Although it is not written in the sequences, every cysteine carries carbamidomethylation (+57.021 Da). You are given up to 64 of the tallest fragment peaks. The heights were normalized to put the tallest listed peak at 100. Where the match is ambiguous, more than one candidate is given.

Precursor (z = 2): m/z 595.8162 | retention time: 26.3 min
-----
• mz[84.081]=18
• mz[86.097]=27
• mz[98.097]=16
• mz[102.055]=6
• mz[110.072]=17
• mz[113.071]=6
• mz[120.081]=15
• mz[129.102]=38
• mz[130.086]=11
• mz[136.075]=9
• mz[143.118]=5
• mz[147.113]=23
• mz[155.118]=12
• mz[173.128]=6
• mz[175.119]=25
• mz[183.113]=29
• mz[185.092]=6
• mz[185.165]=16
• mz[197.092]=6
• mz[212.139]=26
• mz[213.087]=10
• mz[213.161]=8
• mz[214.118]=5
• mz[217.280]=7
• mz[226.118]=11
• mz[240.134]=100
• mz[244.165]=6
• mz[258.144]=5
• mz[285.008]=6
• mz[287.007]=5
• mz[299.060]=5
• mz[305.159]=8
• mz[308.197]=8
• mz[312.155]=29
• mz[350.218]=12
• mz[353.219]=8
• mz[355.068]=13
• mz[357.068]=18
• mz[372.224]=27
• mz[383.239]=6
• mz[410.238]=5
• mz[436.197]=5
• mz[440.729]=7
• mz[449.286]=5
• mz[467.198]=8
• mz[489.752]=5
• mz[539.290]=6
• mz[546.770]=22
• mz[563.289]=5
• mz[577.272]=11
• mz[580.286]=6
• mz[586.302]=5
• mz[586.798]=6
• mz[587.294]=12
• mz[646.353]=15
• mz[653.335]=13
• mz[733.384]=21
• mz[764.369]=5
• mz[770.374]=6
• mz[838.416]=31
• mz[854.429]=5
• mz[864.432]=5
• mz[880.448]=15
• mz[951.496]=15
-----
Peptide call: (+26)-VNIGQGSHPQK
Confidence: strong
Mods: an acetaldehyde adduct on the N-terminus; Error: -2.1 ppm; Share of listed intensity explained: 45%; Cleavages seen: 6 of 10; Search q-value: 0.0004; Protein match: Filamin-B (Flnb, Q80X90); Location: 734-744; Order not shown by the fragments: V1-N2, G6-H8, P9-Q10
Peaks accounted for: 240.134 b(2); 129.102 y(1)-H2O; 838.416 y(8); 372.224 y(3); 86.097 imm(L/I); 212.139 a(2); 147.113 y(1); 84.081 imm(K-NH3); 110.072 imm(H); 98.097 a(1); 951.496 y(9); 653.335 y(6); 130.086 y(1)-NH3; 353.219 b(3); 410.238 b(4); 258.144 y(2)-NH3; 764.369 y(7)-NH3

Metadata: The sample under study is from Mus musculus. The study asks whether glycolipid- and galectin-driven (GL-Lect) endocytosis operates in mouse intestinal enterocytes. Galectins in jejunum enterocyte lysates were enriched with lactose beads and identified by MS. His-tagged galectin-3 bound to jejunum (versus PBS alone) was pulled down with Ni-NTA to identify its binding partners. The sample: strain: C57BL/6; material: jejunum enterocytes. The digest was prepared with trypsin. Precursors were fragmented using HCD.